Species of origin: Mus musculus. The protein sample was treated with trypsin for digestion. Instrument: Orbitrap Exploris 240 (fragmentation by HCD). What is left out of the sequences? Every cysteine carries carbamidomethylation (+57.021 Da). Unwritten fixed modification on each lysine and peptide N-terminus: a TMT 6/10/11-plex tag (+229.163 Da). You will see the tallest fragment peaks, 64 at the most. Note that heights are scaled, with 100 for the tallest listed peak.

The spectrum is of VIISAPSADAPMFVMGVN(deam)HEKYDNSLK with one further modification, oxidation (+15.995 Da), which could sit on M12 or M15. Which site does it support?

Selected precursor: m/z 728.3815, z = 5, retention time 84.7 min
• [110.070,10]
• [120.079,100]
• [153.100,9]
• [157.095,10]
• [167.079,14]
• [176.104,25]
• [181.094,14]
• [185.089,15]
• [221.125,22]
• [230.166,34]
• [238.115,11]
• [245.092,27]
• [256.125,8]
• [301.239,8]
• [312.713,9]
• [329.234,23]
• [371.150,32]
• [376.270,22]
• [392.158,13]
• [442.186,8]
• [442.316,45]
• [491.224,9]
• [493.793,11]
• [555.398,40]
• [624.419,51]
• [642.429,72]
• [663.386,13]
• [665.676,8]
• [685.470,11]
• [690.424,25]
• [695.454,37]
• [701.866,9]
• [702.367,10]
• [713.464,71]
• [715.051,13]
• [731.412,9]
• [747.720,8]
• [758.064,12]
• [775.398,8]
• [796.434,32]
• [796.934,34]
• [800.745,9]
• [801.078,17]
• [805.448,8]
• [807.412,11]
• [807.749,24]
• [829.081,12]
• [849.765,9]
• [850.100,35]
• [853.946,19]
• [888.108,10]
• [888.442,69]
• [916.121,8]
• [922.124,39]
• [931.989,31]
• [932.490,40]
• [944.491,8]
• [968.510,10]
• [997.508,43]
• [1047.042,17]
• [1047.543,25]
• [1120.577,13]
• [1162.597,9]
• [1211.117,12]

Fits M12, not M15: y13²⁺ at 997.508, y14²⁺ at 1047.042 and y15²⁺ at 1120.577. The modification is assigned to M12: VIISAPSADAPM(ox)FVMGVN(deam)HEKYDNSLK.

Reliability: probable
Peaks accounted for:
ion	m/z
immonium H	110.070
immonium F	120.079
internal GV	157.095
internal PS-H2O	167.079
internal PS	185.089
whole tag	230.166
internal SAP-H2O	238.115
internal PM(ox)	245.092
internal SAP	256.125
a1	301.239
b1	329.234
internal PSAD	371.150
y1	376.270
internal PM(ox)F	392.158
internal PSADA	442.186
b2	442.316
internal PM(ox)FV	491.224
b3	555.398
b4-H2O	624.419
b4	642.429
y7²⁺	663.386
a5	685.470
y4	690.424
b5-H2O	695.454
b5	713.464
y9²⁺	796.434
y9²⁺ 13C	796.934
y5	805.448
y10²⁺	853.946
y12²⁺	931.989
y12²⁺ 13C	932.490
y6	968.510
y13²⁺	997.508
y14²⁺	1047.042
y14²⁺ 13C	1047.543
y15²⁺	1120.577